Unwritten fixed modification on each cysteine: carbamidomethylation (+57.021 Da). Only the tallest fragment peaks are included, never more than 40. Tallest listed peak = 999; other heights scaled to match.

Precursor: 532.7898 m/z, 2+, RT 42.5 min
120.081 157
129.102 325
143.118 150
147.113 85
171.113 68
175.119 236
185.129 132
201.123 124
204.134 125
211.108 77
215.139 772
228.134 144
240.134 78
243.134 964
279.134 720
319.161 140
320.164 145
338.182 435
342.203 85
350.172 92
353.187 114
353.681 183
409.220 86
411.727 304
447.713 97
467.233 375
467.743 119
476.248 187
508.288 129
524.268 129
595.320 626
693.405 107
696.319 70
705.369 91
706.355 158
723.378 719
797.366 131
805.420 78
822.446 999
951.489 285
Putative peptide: LEVQKEYR (99%)
Mods: none; Molecular formula: C47H77N13O15; Calculated mass: 1063.5662 Da; Intensity explained: 64%; Cleavages seen: 6 of 7; Precursor neutral mass: 1063.565 Da; Order not shown by the fragments: K5-E6
Assigned peaks:
175.119: y1
215.139: a2
228.134: int VQ
243.134: b2
338.182: y2
342.203: b3
353.187: y5-H2O^2
353.681: y5-NH3^2
411.727: y6^2
476.248: y7^2
595.320: y4
705.369: y5-H2O
706.355: y5-NH3
723.378: y5
805.420: y6-NH3
822.446: y6
951.489: y7

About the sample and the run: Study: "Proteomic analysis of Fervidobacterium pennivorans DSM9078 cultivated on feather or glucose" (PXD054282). The specimen is from Fervidobacterium pennivorans DSM 9078. The sample: strain: DSM 9078; genome: CP003260. Proteolysis: trypsin. Acquisition instrument: Orbitrap Exploris 480.